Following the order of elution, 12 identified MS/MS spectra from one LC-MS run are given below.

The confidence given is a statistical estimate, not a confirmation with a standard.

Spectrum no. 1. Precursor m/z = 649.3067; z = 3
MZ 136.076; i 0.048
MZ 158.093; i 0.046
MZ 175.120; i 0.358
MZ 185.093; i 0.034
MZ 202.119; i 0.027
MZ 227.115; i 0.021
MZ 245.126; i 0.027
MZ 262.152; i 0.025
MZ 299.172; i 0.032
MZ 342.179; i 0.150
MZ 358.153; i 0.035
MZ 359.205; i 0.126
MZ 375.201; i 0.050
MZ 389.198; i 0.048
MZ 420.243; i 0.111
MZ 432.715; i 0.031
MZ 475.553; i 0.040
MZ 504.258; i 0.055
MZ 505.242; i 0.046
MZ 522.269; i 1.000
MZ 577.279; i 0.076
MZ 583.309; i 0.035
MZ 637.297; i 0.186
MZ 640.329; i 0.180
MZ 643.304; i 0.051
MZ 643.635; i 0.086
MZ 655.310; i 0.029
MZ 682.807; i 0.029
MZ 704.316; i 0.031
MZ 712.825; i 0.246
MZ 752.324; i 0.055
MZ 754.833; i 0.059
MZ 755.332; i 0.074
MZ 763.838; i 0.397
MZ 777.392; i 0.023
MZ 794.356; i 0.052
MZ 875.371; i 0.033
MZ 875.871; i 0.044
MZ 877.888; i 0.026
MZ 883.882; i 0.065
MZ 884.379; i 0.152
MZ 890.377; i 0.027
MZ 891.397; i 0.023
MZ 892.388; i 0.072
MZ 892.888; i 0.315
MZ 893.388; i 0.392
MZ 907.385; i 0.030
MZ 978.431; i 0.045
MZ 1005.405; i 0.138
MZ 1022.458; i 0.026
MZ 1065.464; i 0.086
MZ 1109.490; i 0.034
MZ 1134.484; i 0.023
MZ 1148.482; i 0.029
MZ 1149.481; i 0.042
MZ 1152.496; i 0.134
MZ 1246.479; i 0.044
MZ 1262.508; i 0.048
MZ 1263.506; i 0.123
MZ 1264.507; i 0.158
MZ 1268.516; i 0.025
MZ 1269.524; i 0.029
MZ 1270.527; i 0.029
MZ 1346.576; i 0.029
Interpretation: [TMTpro]-DYGHSSSRDDYPSR [99%]
Molecular formula: C75[13C]7H121N23[15N]2O30
Explained intensity: 65%
Peaks accounted for: imm(Y) = 136.076, y1-NH3 = 158.093, y1 = 175.120, int PS = 185.093, y2-NH3 = 245.126, y2 = 262.152, y3-NH3 = 342.179, int YGH = 358.153, y3 = 359.205, b4 2+ = 389.198, b1 = 420.243, b5 2+ = 432.715, y4-H2O = 504.258, y4-NH3 = 505.242, y4 = 522.269, b2 = 583.309, y5 = 637.297, b3 = 640.329, prec-H2O 3+ = 643.304, prec-NH3 3+ = 643.635, b9 2+ = 655.310, b10-NH3 2+ = 704.316, b10 2+ = 712.825, y6 = 752.324, y13-H2O 2+ = 754.833, y13-H2O 2+ isotope = 755.332, y13 2+ = 763.838, b4 = 777.392, b11 2+ = 794.356, b13-NH3 2+ = 877.888, y7-NH3 = 891.397, y8-NH3 = 978.431, y9-NH3 = 1065.464, y10-NH3 = 1152.496, y12-NH3 = 1346.576

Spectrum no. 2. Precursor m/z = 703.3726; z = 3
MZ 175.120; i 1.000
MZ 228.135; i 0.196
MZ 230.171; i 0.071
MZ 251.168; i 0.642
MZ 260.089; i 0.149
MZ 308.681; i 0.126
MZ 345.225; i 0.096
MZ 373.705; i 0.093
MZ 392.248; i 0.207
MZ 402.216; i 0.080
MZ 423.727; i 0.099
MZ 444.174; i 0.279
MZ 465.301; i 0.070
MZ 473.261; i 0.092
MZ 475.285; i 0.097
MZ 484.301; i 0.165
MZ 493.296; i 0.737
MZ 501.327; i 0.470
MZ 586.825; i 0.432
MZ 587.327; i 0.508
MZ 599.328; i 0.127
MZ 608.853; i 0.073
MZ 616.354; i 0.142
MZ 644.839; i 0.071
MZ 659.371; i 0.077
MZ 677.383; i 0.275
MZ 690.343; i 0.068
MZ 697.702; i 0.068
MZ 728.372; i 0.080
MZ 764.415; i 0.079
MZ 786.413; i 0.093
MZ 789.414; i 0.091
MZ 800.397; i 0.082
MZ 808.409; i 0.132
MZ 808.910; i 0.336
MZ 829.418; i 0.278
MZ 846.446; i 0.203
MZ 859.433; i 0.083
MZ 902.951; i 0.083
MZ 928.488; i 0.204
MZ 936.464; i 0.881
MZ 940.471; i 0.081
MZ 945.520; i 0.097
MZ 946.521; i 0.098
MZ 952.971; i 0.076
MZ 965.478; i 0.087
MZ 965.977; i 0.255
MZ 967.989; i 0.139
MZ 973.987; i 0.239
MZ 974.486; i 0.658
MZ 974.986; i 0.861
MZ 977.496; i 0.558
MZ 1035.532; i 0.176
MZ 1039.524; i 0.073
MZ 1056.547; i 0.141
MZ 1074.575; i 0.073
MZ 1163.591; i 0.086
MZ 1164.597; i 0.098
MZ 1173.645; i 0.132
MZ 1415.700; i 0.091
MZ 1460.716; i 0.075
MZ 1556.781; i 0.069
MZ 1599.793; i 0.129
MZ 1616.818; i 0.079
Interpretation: [TMTpro]-STPSSGDVQVTEDAVRR [99%]
Molecular formula: C80[13C]7H147N25[15N]2O33
Explained intensity: 63%
Peaks accounted for: y1 = 175.120, int VQ = 228.135, y4 2+ = 251.168, int SGD = 260.089, y5 2+ = 308.681, b1 = 392.248, y7 2+ = 423.727, int PSSGD = 444.174, a2 = 465.301, y8 2+ = 473.261, b2-H2O = 475.285, y4-NH3 = 484.301, b2 = 493.296, y4 = 501.327, y10 2+ = 586.825, y10 2+ isotope = 587.327, y5-NH3 = 599.328, y5 = 616.354, b4-H2O = 659.371, b4 = 677.383, prec-NH3 3+ = 697.702, y6-NH3 = 728.372, b5 = 764.415, y15 2+ = 808.409, y7-NH3 = 829.418, y7 = 846.446, y8-NH3 = 928.488, b7 = 936.464, y8 = 945.520, y8 isotope = 946.521, b8 = 1035.532, y9-NH3 = 1056.547, b9 = 1163.591, b9 isotope = 1164.597

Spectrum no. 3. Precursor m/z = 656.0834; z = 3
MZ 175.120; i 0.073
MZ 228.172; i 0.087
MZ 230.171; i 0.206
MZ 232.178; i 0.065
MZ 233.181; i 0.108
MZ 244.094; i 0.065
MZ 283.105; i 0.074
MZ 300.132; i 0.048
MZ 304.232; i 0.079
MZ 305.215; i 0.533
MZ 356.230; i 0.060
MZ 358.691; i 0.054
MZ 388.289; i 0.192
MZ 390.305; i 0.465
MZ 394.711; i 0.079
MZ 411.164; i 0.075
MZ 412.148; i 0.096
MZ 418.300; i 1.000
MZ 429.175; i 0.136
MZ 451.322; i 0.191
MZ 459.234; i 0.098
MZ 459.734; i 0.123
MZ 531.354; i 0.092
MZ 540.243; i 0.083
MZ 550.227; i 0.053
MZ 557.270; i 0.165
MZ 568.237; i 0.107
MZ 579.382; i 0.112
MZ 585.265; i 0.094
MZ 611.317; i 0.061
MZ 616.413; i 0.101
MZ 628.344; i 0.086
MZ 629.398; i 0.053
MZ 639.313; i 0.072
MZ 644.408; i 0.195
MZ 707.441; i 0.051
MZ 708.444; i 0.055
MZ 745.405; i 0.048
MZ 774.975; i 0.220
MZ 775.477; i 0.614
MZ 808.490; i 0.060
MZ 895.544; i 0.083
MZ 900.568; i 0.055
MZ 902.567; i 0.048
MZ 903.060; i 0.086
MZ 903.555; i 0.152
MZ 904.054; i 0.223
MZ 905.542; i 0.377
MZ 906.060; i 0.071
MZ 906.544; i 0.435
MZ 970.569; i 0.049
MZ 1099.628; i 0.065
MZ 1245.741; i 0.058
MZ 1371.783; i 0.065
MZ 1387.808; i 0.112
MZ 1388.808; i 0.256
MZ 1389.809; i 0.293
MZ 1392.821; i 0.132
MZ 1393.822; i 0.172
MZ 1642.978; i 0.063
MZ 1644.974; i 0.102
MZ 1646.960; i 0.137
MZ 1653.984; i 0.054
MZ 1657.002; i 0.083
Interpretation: [TMTpro]-IPNK[TMTpro]PTQQK[TMTpro] [99%]
Molecular formula: C70[13C]21H155N17[15N]6O23
Explained intensity: 41%
Peaks accounted for: cleaved tag = 305.215, a1 = 390.305, b1 = 418.300, y1 = 451.322, b4 2+ = 531.354, y2 = 579.382, b3 = 629.398, int PNK[TMTpro] = 644.408, y3 = 707.441, y8 2+ = 774.975, y4 = 808.490, y5 = 905.542, y5 isotope = 906.544, int PNK[TMTpro]PTQ = 970.569

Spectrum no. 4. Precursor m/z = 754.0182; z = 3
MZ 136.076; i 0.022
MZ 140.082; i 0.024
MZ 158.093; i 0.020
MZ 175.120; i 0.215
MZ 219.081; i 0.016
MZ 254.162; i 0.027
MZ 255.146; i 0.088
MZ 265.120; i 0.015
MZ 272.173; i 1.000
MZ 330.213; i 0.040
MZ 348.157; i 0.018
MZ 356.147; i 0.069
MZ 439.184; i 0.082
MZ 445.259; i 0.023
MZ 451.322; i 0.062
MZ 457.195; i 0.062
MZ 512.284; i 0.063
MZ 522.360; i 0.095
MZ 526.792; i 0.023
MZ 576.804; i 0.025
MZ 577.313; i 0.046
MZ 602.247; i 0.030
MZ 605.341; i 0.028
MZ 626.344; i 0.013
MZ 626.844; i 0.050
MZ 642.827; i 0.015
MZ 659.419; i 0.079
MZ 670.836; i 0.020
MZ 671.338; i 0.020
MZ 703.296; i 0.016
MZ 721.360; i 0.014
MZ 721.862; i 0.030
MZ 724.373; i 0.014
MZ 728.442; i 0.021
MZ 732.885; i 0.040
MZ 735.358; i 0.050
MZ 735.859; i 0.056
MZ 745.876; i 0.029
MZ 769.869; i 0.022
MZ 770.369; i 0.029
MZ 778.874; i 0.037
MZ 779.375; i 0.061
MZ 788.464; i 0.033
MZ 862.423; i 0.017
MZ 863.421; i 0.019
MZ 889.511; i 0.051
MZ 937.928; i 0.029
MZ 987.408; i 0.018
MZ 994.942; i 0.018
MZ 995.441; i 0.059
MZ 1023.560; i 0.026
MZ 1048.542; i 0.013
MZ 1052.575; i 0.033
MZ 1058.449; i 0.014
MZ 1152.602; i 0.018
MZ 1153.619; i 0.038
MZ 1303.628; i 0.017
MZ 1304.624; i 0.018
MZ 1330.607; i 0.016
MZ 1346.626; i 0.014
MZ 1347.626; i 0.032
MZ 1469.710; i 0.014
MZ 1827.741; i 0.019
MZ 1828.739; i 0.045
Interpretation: [TMTpro]-VRGQYDEMGESMADDPR [90%]
Molecular formula: C86[13C]7H147N25[15N]2O34S2
Explained intensity: 57%
Peaks accounted for: imm(Y) = 136.076, y1-NH3 = 158.093, y1 = 175.120, int SM = 219.081, y2-H2O = 254.162, y2-NH3 = 255.146, y2 = 272.173, b6 2+ = 512.284, b7 2+ = 576.804, b9 2+ = 670.836, b9 2+ isotope = 671.338, b4-NH3 = 728.442, b10 2+ = 735.358, b10 2+ isotope = 735.859, b11-H2O 2+ = 769.869, b11-H2O 2+ isotope = 770.369, b11 2+ = 778.874, b11 2+ isotope = 779.375, b15 2+ = 994.942, b6 = 1023.560, b7 = 1152.602, b10 = 1469.710

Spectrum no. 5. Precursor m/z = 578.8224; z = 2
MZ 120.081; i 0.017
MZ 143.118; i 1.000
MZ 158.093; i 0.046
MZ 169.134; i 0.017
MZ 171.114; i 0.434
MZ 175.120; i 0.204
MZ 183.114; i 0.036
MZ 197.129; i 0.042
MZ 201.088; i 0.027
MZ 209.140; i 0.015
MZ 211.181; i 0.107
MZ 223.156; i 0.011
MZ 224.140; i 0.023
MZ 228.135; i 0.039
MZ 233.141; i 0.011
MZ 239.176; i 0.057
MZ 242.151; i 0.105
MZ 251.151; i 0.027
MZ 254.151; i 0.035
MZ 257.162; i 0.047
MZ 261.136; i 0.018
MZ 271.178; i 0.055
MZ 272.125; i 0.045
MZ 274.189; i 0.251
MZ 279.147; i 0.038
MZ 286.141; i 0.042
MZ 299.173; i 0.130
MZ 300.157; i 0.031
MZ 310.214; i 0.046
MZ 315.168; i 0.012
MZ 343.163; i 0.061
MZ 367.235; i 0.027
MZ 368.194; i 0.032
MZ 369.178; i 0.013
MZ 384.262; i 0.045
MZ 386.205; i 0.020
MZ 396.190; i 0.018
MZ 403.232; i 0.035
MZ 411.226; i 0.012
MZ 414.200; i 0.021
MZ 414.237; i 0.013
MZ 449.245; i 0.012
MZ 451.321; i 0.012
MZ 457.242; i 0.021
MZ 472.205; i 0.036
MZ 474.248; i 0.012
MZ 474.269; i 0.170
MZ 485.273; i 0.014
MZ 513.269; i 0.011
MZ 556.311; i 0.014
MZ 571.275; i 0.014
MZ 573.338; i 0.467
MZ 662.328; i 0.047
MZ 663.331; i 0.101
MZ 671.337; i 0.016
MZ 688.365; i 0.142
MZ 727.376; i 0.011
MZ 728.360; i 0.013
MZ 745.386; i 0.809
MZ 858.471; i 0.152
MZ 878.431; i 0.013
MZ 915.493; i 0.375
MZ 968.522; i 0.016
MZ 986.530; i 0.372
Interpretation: [Acetyl]-GTAALGAELGVR [98%]
Molecular formula: C49H85N15O17
Explained intensity: 20%
Peaks accounted for: y1-NH3 = 158.093, y1 = 175.120, b2 = 201.088, y2-NH3 = 257.162, b3 = 272.125, y2 = 274.189, a4 = 315.168, b4 = 343.163, a6 = 485.273, b6 = 513.269, y5-NH3 = 556.311, y5 = 573.338

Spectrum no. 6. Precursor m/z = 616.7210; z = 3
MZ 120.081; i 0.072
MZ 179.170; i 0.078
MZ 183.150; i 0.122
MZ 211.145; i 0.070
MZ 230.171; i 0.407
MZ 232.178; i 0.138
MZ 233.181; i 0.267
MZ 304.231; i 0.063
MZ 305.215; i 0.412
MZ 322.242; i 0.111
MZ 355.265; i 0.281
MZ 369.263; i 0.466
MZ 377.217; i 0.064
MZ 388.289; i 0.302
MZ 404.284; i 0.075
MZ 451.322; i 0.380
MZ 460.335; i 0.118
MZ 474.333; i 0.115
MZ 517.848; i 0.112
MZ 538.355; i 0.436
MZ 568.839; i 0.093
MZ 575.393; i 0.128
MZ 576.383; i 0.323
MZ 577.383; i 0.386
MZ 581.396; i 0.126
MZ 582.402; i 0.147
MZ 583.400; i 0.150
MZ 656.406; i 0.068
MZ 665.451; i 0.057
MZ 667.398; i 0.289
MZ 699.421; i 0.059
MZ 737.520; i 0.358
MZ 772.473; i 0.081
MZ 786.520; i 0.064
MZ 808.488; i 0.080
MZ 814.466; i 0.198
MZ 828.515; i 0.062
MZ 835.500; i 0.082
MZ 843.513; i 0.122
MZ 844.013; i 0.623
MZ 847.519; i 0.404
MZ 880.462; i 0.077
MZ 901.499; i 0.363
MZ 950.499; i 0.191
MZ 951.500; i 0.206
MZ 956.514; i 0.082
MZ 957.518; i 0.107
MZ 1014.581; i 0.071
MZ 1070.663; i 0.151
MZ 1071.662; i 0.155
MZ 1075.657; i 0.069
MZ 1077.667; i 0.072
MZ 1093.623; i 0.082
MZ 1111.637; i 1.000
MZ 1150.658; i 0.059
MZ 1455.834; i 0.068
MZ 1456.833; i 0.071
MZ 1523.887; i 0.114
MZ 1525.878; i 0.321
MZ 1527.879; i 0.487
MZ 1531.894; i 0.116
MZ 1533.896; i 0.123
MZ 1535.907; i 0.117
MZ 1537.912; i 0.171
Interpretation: [TMTpro]-K[TMTpro]PLSFESK[TMTpro] [99%]
Molecular formula: C67[13C]21H145N13[15N]6O22
Explained intensity: 36%
Peaks accounted for: imm(F) = 120.081, cleaved tag = 305.215, b1 2+ = 369.263, y1 = 451.322, b3 2+ = 474.333, b4 2+ = 517.848, y2 = 538.355, y3 = 667.398, b7 2+ = 699.421, b1 = 737.520, y4 = 814.466, y5 = 901.499, y6 = 1014.581, y7-H2O = 1093.623, y7 = 1111.637

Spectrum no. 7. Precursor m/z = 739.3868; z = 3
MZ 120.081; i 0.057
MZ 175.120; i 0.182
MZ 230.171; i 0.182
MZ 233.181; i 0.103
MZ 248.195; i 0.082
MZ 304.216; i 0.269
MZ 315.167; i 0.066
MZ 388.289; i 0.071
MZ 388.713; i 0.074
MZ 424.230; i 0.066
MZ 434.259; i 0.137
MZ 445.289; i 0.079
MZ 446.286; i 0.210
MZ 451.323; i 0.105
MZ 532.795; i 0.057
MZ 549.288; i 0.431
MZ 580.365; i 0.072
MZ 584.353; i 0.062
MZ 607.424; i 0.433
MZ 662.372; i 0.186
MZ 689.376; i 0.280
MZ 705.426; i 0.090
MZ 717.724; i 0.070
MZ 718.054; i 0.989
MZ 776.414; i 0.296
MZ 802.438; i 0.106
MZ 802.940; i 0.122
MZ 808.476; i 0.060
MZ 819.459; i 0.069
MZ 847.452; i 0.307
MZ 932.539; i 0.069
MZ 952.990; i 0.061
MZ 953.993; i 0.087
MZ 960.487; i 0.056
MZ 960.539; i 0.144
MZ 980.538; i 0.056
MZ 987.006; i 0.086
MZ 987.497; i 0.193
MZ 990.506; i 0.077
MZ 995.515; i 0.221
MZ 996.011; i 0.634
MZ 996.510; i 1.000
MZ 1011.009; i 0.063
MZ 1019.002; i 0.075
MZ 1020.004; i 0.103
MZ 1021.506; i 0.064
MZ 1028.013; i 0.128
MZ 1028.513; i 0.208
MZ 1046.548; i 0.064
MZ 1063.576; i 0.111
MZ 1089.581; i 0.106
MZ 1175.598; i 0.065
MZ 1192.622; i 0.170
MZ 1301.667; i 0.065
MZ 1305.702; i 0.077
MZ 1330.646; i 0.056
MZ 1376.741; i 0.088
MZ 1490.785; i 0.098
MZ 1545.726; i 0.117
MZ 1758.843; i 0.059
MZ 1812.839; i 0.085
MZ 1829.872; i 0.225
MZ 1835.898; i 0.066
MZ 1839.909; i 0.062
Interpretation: [TMTpro]-EDINAIEM[Oxidation]EEDK[TMTpro]R [99%]
Molecular formula: C80[13C]14H156N20[15N]4O34S
Explained intensity: 44%
Peaks accounted for: y1 = 175.120, y2 2+ = 304.216, b1 = 434.259, b2 = 549.288, y2 = 607.424, b3 = 662.372, y3-NH3 = 705.426, prec-CH4SO 3+ = 718.054, b4 = 776.414, a5 = 819.459, b5 = 847.452, a6 = 932.539, b6 = 960.539, y5 = 980.538, y6-CH4SO = 1063.576, b7 = 1089.581, y7-CH4SO = 1192.622, b9-CH4SO = 1301.667, y8-CH4SO = 1305.702, y9-CH4SO = 1376.741, y10-CH4SO = 1490.785, b11-CH4SO = 1545.726

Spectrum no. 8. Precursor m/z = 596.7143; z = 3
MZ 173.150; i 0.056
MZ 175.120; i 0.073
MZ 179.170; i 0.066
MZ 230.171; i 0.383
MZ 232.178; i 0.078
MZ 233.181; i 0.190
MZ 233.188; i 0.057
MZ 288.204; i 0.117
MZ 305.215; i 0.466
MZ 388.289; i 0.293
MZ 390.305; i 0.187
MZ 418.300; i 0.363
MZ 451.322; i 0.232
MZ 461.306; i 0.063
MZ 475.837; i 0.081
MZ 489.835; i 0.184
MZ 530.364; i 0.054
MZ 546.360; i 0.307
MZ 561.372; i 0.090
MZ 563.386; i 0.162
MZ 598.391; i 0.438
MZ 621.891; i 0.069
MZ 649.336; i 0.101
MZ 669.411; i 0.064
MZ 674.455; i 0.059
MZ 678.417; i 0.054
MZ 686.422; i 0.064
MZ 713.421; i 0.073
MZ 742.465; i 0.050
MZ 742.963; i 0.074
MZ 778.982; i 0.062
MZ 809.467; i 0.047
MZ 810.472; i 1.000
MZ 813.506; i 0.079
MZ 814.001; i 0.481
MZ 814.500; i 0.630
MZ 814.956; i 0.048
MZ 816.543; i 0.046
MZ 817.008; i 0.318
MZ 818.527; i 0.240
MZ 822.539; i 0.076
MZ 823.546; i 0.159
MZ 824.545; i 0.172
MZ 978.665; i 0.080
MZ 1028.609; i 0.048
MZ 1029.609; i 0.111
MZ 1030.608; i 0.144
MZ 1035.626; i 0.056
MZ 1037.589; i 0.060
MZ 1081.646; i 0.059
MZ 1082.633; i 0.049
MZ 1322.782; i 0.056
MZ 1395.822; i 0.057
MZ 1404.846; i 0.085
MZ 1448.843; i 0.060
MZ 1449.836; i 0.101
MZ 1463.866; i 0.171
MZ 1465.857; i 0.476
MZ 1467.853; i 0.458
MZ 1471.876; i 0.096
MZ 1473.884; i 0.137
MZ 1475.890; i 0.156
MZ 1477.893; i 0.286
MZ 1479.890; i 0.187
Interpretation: [TMTpro]-LQK[TMTpro]PDFK[TMTpro] [99%]
Molecular formula: C65[13C]21H141N13[15N]6O20
Explained intensity: 32%
Peaks accounted for: cleaved tag = 305.215, a1 = 390.305, b1 = 418.300, y1 = 451.322, b3 2+ = 489.835, b2 = 546.360, y2 = 598.391, y5 2+ = 621.891, b6 2+ = 669.411, y3 = 713.421, y4 = 810.472, b3 = 978.665

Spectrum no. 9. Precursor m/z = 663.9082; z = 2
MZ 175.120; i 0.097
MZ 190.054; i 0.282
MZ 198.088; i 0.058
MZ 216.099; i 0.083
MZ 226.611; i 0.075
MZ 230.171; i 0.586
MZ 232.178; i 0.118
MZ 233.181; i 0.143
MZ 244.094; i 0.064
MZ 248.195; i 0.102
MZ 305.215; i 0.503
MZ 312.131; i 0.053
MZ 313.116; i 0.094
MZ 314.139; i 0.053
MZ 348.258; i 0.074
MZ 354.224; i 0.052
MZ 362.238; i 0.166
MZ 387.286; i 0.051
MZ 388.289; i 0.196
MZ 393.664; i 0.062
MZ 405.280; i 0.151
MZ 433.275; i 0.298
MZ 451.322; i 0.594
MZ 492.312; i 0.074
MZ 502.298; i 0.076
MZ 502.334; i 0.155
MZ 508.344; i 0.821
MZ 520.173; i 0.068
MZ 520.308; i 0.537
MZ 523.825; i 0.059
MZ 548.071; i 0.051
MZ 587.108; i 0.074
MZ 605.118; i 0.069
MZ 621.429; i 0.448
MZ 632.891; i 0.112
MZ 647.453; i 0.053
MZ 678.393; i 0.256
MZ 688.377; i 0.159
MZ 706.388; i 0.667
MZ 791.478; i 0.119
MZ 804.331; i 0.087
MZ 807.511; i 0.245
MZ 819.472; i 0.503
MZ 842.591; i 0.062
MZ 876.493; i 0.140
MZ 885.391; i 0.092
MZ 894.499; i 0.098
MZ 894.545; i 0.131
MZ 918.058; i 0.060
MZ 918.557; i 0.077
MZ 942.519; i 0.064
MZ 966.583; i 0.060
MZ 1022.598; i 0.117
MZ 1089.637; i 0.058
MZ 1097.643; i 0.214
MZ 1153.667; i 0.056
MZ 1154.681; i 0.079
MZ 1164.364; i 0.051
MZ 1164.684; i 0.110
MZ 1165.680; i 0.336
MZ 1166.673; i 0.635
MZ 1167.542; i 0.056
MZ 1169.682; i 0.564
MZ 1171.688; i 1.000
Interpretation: [TMTpro]-GASWLGK[TMTpro] [99%]
Molecular formula: C49[13C]14H101N11[15N]4O15
Explained intensity: 47%
Peaks accounted for: cleaved tag = 305.215, b1 = 362.238, a2 = 405.280, b2 = 433.275, y1 = 451.322, a3 = 492.312, b3-H2O = 502.298, y2 = 508.344, b3 = 520.308, y3 = 621.429, a4 = 678.393, b4-H2O = 688.377, b4 = 706.388, a5 = 791.478, y4 = 807.511, b5 = 819.472, b6 = 876.493, y5 = 894.545

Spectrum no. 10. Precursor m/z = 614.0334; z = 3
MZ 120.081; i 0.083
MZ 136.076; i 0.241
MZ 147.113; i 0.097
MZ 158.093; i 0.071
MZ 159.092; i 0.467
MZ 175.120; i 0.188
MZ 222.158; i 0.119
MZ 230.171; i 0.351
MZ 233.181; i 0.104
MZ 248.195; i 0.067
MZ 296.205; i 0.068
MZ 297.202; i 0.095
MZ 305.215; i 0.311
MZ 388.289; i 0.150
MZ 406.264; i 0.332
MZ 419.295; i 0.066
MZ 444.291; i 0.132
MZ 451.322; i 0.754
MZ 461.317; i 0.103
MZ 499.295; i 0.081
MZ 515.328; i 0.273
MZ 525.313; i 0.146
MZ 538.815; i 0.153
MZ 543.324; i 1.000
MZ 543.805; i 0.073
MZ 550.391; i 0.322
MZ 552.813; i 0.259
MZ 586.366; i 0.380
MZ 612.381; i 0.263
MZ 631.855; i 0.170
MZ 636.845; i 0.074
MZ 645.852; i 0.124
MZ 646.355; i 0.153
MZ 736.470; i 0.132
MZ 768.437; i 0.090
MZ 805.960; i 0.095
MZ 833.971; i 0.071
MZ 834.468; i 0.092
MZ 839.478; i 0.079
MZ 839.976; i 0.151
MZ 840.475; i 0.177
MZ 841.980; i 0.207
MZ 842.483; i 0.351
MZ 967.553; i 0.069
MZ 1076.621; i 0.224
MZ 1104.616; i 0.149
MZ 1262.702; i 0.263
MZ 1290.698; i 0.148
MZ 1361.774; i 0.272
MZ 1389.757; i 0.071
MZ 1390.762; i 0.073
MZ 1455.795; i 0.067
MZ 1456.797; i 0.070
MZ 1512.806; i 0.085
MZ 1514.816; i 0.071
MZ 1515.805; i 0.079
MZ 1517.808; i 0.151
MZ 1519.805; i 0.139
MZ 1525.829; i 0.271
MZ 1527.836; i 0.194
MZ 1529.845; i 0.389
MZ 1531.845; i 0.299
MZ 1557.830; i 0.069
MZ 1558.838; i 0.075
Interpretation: [TMTpro]-RPAPFGSSWVK[TMTpro] [99%]
Molecular formula: C74[13C]14H136N18[15N]4O20
Explained intensity: 37%
Peaks accounted for: imm(F) = 120.081, imm(W) = 159.092, cleaved tag = 305.215, y1 = 451.322, b1 = 461.317, b8-H2O 2+ = 543.805, y2 = 550.391, b8 2+ = 552.813, b3-NH3 = 612.381, b9-H2O 2+ = 636.845, b9 2+ = 645.852, b9 2+ isotope = 646.355, y3 = 736.470, y6 = 967.553, a8 = 1076.621, b8 = 1104.616, a9 = 1262.702, b9 = 1290.698, a10 = 1361.774, b10 = 1389.757, b10 isotope = 1390.762

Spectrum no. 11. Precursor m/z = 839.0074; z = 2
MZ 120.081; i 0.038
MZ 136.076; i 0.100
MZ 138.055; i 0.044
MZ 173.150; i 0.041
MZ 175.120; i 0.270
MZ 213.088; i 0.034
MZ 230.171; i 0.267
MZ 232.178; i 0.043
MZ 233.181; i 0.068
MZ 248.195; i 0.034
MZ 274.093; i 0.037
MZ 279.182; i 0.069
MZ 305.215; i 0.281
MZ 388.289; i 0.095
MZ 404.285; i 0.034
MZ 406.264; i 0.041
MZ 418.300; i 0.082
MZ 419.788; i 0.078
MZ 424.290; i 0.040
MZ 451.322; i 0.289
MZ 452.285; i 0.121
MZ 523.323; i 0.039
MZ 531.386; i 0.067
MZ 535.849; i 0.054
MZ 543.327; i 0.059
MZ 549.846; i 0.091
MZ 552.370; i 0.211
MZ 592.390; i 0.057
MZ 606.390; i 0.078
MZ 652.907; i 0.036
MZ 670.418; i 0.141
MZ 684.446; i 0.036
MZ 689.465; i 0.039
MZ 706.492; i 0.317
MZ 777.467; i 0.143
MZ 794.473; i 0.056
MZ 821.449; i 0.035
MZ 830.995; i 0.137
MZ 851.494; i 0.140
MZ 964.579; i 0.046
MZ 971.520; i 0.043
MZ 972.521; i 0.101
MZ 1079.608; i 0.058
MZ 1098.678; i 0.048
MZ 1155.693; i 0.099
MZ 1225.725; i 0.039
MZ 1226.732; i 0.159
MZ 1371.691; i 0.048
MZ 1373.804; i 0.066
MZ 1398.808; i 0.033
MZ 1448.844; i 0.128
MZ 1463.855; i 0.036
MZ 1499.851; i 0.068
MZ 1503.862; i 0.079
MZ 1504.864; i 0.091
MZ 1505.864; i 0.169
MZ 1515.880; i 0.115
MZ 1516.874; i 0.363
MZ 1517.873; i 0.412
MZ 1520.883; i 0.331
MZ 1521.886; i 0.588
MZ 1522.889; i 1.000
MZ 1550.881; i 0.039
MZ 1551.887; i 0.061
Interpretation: [TMTpro]-FAGYIDK[TMTpro]VR [90%]
Molecular formula: C66[13C]14H127N15[15N]4O19
Explained intensity: 16%
Peaks accounted for: imm(F) = 120.081, imm(Y) = 136.076, y1 = 175.120, cleaved tag = 305.215, a1 = 424.290, b1 = 452.285, b2 = 523.323, y3-NH3 = 689.465, y3 = 706.492, b6 = 971.520, y8 = 1225.725

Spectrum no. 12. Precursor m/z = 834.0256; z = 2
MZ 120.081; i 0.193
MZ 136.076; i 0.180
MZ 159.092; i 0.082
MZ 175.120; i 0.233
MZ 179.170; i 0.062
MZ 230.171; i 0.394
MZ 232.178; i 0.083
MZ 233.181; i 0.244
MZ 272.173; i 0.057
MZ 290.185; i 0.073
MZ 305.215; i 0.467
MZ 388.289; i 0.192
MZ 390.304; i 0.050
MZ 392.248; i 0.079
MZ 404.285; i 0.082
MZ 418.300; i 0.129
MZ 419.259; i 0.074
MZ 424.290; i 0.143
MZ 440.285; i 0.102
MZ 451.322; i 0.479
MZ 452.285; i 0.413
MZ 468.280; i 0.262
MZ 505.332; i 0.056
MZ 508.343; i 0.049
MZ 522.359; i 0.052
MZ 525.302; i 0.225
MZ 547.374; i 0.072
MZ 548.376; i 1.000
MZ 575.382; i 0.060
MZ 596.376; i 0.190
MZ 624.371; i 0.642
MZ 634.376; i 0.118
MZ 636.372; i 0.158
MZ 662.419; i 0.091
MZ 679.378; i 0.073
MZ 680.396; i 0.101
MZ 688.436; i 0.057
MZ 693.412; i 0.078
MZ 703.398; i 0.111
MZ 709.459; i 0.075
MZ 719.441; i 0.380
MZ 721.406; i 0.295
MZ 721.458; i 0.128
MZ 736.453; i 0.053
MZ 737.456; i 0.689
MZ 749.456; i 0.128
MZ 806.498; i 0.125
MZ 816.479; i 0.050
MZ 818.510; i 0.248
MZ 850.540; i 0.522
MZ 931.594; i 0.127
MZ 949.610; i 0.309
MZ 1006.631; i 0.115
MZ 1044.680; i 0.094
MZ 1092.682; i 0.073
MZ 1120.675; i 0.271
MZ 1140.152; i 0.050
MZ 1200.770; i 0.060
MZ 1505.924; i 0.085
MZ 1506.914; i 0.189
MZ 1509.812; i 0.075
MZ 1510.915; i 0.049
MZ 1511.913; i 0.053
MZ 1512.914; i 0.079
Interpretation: [TMTpro]-NGVLLGISSAK[TMTpro] [90%]
Molecular formula: C62[13C]14H133N15[15N]4O21
Explained intensity: 10%
Peaks accounted for: cleaved tag = 305.215, b1 = 419.259, y1 = 451.322, y2-NH3 = 505.332, y2 = 522.359, b4 = 688.436

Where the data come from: The sample was obtained from Mus musculus. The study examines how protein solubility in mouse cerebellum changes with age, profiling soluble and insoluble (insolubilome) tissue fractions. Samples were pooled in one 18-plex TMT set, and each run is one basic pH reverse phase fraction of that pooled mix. Sample details: run type: fraction series; material: cerebellum; fraction: 30. The protease used was trypsin. Run on Orbitrap Exploris 480, fragmented with HCD.